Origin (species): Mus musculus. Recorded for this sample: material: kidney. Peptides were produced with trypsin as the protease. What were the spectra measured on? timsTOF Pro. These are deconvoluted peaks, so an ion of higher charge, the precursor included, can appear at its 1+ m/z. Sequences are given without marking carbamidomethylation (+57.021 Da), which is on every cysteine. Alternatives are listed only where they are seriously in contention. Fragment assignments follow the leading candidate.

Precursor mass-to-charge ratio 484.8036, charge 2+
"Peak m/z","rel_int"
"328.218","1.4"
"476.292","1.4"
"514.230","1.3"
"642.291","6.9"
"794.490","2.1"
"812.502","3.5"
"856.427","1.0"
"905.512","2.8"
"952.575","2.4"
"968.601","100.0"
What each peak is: 812.50 [y6], 794.49 [b6], 476.29 [precursor-NH3(2+)], 968.60 [precursor]
Top candidate: RPNK(+86.04)VLR (30%); else none of these (70%)